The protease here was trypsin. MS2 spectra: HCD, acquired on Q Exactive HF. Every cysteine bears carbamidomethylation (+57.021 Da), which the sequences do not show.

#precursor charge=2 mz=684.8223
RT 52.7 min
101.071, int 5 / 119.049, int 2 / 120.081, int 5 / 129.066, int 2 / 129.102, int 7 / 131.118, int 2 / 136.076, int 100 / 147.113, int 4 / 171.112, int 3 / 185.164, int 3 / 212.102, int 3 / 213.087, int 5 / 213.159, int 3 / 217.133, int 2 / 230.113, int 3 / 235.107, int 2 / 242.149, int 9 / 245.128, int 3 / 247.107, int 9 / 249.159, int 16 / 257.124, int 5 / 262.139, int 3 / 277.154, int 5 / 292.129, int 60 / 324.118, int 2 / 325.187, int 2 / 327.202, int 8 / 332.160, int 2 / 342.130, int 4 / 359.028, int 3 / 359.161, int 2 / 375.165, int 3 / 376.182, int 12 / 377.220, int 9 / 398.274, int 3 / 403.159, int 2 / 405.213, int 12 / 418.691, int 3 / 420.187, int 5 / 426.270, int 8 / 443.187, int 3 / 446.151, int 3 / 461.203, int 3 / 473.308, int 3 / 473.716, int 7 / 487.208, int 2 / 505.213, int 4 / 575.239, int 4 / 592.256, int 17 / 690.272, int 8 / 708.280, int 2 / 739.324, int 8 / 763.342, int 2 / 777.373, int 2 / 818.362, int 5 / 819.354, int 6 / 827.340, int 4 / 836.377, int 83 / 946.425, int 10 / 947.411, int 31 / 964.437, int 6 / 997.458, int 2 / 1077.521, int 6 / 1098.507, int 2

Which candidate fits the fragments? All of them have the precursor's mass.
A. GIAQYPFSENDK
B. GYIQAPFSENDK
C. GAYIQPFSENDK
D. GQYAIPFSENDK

Option C.

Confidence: 0.99
Peak assignments:
101.071: a2
120.081: Imm-F
129.066: b2
129.102: y1-H2O
136.076: Imm-Y
147.113: y1
217.133: int PF-CO
235.107: int AY
242.149: int IQ
245.128: int PF
249.159: int YI-CO
262.139: y2
277.154: int YI
292.129: b3
332.160: int PFS
376.182: y3
377.220: a4
405.213: b4
418.691: y7²⁺
446.151: int SEND
461.203: int PFSE
473.716: y8-H2O²⁺
592.256: y5
690.272: int PFSEND
739.324: y6
818.362: y7-H2O
819.354: y7-NH3
836.377: y7
946.425: y8-H2O
947.411: y8-NH3
964.437: y8
1077.521: y9